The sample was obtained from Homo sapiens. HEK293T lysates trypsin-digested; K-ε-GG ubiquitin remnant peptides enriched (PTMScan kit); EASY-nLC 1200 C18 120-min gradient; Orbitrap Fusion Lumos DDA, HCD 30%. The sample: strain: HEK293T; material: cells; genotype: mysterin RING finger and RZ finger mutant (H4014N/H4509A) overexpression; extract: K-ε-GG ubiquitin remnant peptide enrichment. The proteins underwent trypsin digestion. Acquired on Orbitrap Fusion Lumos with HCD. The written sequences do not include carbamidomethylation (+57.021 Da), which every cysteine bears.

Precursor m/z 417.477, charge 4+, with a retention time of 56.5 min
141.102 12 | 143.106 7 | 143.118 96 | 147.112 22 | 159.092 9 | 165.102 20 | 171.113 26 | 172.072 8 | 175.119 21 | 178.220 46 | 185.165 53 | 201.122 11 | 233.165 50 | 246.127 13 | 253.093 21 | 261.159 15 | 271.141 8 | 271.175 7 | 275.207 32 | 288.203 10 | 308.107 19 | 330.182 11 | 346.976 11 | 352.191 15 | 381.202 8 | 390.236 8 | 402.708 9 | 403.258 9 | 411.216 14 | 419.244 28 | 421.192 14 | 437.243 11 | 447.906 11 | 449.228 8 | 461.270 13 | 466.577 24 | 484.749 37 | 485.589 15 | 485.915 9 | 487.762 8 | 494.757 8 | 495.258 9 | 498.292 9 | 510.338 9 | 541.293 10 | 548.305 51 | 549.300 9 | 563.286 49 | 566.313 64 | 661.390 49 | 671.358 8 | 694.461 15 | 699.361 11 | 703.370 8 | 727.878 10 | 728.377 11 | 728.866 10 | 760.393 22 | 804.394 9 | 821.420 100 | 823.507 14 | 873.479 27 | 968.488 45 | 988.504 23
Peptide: VISK[GG]HDLGHFMLR
Certainty: firm
Mods: a diglycine remnant of ubiquitin on K4
Formula: C74H119N23O19S
Calculated mass: 1665.8773 Da
Matched intensity: 33%
Bond coverage: 10 of 12
Protein match: Flavin reductase (NADPH) (BLVRB, P30043)
Location: 175-187
Species: Homo sapiens
Ions assigned: 175.12 [y1], 185.17 [a2], 271.18 [y2-NH3], 288.20 [y2], 352.19 [y5^2], 419.24 [y3], 437.24 [y7^2], 485.59 [y11^3], 494.76 [y8^2], 495.26 [y8^2 iso1], 548.31 [y4-H2O], 563.29 [y9^2], 566.31 [y4], 703.37 [y5], 727.88 [y11^2], 728.38 [y11^2 iso1], 760.39 [y6], 873.48 [y7], 988.50 [y8]